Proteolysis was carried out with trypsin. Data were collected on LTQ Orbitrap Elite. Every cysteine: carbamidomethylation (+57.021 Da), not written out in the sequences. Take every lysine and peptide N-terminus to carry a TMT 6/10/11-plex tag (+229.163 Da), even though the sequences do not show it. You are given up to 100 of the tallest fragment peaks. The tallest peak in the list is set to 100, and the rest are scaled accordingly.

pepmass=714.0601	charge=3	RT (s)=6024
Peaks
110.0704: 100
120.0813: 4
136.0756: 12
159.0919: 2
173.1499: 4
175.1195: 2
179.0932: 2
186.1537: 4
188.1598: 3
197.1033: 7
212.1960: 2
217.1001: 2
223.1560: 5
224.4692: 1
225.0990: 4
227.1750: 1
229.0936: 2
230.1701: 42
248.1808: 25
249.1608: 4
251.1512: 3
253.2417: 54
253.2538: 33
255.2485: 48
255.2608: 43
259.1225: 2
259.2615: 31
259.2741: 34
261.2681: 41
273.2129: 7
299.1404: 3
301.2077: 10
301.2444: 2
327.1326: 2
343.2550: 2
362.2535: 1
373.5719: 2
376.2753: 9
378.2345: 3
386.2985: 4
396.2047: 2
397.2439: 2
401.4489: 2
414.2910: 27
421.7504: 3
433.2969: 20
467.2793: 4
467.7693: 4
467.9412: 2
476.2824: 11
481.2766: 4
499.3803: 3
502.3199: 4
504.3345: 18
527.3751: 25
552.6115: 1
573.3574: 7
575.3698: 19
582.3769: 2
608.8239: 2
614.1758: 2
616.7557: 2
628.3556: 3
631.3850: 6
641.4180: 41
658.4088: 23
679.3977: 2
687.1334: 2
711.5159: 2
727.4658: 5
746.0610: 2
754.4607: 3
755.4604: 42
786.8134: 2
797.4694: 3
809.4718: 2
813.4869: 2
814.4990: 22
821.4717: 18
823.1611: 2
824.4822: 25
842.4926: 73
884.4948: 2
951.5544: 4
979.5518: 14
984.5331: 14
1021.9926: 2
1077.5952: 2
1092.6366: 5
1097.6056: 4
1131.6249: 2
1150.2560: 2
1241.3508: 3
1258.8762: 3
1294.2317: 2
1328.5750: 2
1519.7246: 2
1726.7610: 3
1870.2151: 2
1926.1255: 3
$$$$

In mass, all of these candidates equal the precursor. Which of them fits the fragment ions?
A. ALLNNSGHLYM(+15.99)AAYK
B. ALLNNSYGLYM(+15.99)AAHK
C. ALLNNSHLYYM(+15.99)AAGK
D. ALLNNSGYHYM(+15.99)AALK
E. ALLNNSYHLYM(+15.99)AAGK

C fits best. How many b and y ions match? 7 for A, 7 for B, 13 for C, 7 for D and 11 for E.

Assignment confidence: 0.99
Annotated peaks: immonium H (110.07), immonium Y (136.08), int SH-CO (197.10), int HL-CO (223.16), int SH (225.10), int LL (227.18), int NN (229.09), whole tag (230.17), int HL (251.15), a1+ (273.21), int YY-CO (299.14), b1+ (301.21), int YY (327.13), y1+ (376.28), a2+ (386.30), b2+ (414.29), y2+ (433.30), b7-H2O++ (481.28), a3+ (499.38), y3+ (504.33), b3+ (527.38), y4+ (575.37), b9++ (628.36), b4+ (641.42), y5-CH4SO+ (658.41), a5+ (727.47), b5+ (755.46), a6+ (814.50), y6-CH4SO+ (821.47), b6-H2O+ (824.48), b6+ (842.49), a7+ (951.55), b7+ (979.55), y7-CH4SO+ (984.53), b8+ (1092.64)